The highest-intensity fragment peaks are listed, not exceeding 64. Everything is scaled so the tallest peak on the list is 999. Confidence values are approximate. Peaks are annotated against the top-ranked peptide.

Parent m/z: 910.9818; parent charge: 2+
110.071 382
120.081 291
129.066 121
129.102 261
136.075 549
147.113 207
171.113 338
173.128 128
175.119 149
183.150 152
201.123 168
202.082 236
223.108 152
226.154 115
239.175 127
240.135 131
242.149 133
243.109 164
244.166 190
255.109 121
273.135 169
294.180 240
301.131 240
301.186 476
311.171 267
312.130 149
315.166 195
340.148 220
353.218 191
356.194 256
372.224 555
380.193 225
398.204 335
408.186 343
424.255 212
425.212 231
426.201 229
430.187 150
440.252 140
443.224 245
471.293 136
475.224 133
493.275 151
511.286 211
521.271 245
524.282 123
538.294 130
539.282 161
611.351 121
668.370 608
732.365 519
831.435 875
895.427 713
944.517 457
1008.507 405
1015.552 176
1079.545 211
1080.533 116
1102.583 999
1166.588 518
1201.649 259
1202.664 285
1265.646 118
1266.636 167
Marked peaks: {"y(1)": 147.11, "y(2)": 244.17, "y(3)": 301.19, "y(4)": 372.22, "y(5)": 471.29, "y(8)": 732.37, "y(9)": 895.43, "y(10)": 1008.51, "y(11)": 1079.55, "y(12)": 1166.59, "y(13)": 1265.65, "b(2)": 171.11, "b(3)": 242.15, "b(4)": 356.19, "b(5)": 443.22, "y(1)-H2O": 129.10, "y(2)-H2O": 226.15, "y(7)-CH4SO": 611.35, "y(8)-CH4SO": 668.37, "y(9)-CH4SO": 831.44, "y(10)-CH4SO": 944.52, "y(11)-CH4SO": 1015.55, "y(12)-CH4SO": 1102.58, "y(13)-CH4SO": 1201.65, "b(5)-H2O": 425.21, "b(5)-NH3": 426.20, "b(6)-H2O": 538.29, "b(6)-NH3": 539.28, "int GAN": 243.11, "int NSL": 315.17, "Y immonium": 136.08}
Shortlist: {"LGANSLVSAIYGGM[Oxidation]VAGPK": "99%"}
Mods: oxidation on M14 | Formula: C80H133N21O25S | Intensity explained: 62% | Backbone bonds with an ion: 15 of 18 | Neutral mass: 1819.949 Da

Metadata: Protease: trypsin. Analysis was carried out on Q Exactive. Note that fragments of known charge are reported as if singly charged.